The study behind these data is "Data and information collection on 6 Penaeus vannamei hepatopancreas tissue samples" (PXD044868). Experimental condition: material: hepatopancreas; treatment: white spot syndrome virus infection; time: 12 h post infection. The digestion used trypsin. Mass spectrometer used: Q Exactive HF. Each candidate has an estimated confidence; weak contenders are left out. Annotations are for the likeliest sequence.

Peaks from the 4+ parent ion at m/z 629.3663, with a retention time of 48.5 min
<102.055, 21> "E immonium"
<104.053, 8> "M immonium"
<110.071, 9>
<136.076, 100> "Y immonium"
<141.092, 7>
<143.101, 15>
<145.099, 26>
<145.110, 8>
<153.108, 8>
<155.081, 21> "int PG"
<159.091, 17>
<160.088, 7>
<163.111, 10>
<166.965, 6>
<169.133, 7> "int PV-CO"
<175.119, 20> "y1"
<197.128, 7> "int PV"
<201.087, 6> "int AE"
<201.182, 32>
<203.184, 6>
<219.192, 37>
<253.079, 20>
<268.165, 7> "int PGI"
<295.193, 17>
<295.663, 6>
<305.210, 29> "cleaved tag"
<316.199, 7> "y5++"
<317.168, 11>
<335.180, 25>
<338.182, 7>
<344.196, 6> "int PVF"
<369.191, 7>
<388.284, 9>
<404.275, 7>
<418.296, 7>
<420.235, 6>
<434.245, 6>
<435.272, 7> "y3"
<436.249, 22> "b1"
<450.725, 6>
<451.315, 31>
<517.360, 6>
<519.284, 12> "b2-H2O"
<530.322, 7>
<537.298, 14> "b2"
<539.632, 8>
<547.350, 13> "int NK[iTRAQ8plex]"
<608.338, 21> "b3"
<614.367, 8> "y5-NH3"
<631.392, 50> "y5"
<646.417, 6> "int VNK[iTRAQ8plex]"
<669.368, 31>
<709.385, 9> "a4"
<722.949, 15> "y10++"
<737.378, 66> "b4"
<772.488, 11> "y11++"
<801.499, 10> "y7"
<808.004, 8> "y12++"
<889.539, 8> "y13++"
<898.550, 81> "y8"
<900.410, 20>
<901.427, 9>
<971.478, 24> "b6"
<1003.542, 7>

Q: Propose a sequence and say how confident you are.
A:
1) [iTRAQ8plex]-MTAEYAVNK[iTRAQ8plex]PGIPVFLR	99%

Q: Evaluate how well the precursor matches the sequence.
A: The calculated m/z comes out at 629.3645, for an error of +2.8 ppm.